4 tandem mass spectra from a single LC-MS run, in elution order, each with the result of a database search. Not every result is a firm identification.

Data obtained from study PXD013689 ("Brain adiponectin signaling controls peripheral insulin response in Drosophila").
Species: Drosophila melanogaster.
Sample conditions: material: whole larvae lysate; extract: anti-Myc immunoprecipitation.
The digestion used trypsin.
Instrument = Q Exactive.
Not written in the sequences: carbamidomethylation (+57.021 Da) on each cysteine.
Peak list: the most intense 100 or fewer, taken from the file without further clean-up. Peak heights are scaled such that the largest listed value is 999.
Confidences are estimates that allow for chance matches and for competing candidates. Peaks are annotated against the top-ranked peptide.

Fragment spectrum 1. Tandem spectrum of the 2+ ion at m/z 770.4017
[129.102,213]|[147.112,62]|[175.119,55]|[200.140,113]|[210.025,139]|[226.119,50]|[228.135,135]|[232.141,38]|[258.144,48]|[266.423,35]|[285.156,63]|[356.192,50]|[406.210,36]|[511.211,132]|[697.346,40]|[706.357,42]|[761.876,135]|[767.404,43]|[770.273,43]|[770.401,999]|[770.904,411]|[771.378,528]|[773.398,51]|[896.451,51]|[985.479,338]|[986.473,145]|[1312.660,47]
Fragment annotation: 129.102 is y1-H2O, 147.112 is y1, 200.140 is a2, 226.119 is internal GPA, 228.135 is b2, 258.144 is y2-NH3, 285.156 is b3, 356.192 is b4, 406.210 is y3, 697.346 is b15^2, 761.876 is parent-NH3^2, 767.404 is b8, 770.401 is parent^2, 770.904 is parent^2 13C, 773.398 is y8, 985.479 is y10, 1312.660 is y14
Likeliest peptide: NLGAAKPN[Deamidated]GPAAAMQK [0.90]
Theoretical neutral mass: 1538.7875 Da
Protein match: Myosin heavy chain 95F (jar, Q01989)

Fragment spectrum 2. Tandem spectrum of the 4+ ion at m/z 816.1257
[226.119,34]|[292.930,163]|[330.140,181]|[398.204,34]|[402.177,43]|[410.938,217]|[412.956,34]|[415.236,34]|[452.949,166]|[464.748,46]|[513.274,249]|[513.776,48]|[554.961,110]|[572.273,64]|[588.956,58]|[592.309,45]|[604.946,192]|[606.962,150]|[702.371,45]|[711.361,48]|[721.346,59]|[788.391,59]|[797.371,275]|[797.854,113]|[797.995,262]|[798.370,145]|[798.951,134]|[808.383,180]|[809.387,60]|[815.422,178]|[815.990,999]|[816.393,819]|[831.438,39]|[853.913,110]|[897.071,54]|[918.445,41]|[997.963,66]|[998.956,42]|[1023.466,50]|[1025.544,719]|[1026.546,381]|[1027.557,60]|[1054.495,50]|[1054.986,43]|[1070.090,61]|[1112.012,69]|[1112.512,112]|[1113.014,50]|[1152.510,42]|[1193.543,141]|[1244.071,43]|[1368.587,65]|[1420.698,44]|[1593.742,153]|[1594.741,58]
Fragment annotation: 330.140 is b3, 572.273 is b5, 592.309 is y5, 721.346 is y6, 797.371 is y14^2, 808.383 is y7, 809.387 is y7 13C, 853.913 is y15^2, 918.445 is y8-H2O, 997.963 is y17^2, 1023.466 is y9, 1054.495 is b18^2, 1112.012 is y19^2, 1112.512 is y19^2 13C, 1113.014 is y19^2 13C2, 1152.510 is y10, 1193.543 is y20^2, 1244.071 is y21^2, 1368.587 is y12, 1593.742 is y14, 1594.741 is y14 13C
Likeliest peptide: TNNLENSTYDLCQIPKDTESQSESDSKR picked at isotope +2 [0.98]
Theoretical neutral mass: 3258.4583 Da
Protein match: Coatomer subunit alpha (alphaCOP, O77285)

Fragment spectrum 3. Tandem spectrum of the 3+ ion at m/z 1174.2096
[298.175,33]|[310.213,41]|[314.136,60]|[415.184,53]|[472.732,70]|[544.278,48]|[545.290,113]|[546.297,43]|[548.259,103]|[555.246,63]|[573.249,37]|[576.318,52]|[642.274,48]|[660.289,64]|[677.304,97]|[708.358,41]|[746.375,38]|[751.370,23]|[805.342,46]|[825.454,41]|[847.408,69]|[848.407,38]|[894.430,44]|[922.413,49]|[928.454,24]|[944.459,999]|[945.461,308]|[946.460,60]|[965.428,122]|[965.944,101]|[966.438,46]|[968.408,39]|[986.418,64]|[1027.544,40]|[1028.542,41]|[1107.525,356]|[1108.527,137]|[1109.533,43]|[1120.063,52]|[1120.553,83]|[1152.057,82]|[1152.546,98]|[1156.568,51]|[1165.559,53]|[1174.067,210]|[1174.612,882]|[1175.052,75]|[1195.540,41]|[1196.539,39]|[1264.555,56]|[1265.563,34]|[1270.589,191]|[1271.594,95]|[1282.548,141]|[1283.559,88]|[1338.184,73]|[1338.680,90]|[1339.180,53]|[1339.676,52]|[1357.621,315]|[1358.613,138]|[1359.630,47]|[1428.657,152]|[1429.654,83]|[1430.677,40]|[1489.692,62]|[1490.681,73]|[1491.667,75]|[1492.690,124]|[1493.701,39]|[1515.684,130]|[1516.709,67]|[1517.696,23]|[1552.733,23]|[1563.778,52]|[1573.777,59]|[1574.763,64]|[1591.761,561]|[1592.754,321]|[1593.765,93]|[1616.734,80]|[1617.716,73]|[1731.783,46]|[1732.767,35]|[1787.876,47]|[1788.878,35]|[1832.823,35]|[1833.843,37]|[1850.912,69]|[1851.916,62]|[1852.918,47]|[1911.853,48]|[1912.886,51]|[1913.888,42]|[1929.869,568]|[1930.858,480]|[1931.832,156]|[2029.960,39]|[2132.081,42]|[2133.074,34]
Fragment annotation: 298.175 is internal LSP, 310.213 is internal PLV, 314.136 is internal PTD, 415.184 is internal PTDT, 472.732 is y9^2, 548.259 is y5, 573.249 is internal PTDTSA, 660.289 is y6-NH3, 677.304 is y6, 847.408 is y8, 848.407 is y8 13C, 922.413 is b9, 944.459 is y9, 945.461 is y9 13C, 946.460 is y9 13C2, 965.428 is y18^2, 1107.525 is y10, 1108.527 is y10 13C, 1109.533 is y10 13C2, 1195.540 is b11, 1196.539 is b11 13C, 1264.555 is b12-H2O, 1265.563 is b12-H2O 13C, 1270.589 is y11, 1271.594 is y11 13C, 1282.548 is b12, 1283.559 is b12 13C, 1357.621 is y12, 1358.613 is y12 13C, 1428.657 is y13, 1429.654 is y13 13C, 1492.690 is b14, 1493.701 is b14 13C, 1515.684 is y14, 1573.777 is b15-H2O, 1591.761 is b15, 1592.754 is b15 13C, 1593.765 is b15 13C2, 1616.734 is y15, 1731.783 is y16, 1832.823 is y17, 1911.853 is y18-H2O, 1929.869 is y18, 1930.858 is y18 13C
Likeliest peptide: GMKFN[Deamidated]GTGQCLSPLVPTDTSASYYPGIEGCGVR [0.85]
Theoretical neutral mass: 3519.6109 Da
Protein match: Protein smoothened (smo, P91682)

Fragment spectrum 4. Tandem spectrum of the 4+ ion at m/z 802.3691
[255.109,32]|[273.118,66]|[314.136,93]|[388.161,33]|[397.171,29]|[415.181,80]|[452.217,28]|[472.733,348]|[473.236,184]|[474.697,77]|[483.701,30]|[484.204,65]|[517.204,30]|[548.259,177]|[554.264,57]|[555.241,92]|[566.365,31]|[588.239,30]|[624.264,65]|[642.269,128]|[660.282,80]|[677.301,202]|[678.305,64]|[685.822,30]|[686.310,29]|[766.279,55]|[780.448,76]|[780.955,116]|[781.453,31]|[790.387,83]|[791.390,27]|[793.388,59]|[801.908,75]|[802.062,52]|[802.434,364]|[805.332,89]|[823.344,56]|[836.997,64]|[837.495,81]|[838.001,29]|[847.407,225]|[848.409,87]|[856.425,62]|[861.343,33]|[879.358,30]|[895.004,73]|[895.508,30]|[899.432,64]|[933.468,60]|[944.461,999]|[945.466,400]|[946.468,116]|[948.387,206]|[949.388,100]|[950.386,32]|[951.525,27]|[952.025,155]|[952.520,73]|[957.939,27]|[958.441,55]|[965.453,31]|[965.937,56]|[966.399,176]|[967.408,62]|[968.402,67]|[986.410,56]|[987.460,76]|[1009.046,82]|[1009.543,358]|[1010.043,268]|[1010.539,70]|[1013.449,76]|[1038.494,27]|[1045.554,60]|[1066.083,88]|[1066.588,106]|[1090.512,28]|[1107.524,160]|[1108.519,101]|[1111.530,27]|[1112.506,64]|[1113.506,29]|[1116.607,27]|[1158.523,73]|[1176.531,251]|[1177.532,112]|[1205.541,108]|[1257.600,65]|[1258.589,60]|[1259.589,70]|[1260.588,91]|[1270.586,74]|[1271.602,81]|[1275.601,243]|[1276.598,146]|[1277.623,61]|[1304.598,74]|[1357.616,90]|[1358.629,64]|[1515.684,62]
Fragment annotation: 314.136 is internal PTD, 415.181 is internal PTDT, 472.733 is y9^2, 473.236 is y9^2 13C, 548.259 is y5, 554.264 is y10^2, 588.239 is b6-H2O, 660.282 is y6-NH3, 677.301 is y6, 678.305 is y6 13C, 766.279 is b7, 790.387 is y7, 791.390 is y7 13C, 847.407 is y8, 848.409 is y8 13C, 879.358 is b8, 944.461 is y9, 945.466 is y9 13C, 946.468 is y9 13C2, 948.387 is b9-H2O, 949.388 is b9-H2O 13C, 950.386 is b9-H2O 13C2, 966.399 is b9, 967.408 is b9 13C, 1107.524 is y10, 1108.519 is y10 13C, 1111.530 is y21-NH3^2, 1158.523 is b11-H2O, 1176.531 is b11, 1177.532 is b11 13C, 1257.600 is b12-H2O, 1270.586 is y11, 1275.601 is b12, 1276.598 is b12 13C, 1357.616 is y12, 1358.629 is y12 13C, 1515.684 is y14
Likeliest peptide: FN[Deamidated]GTGQCLSPLVPTDTSASYYPGIEGCGVR picked at isotope +2 [0.80]; or FNGTGQ[Deamidated]CLSPLVPTDTSASYYPGIEGCGVR picked at isotope +2 [0.10]
Protein match: Protein smoothened (smo, P91682)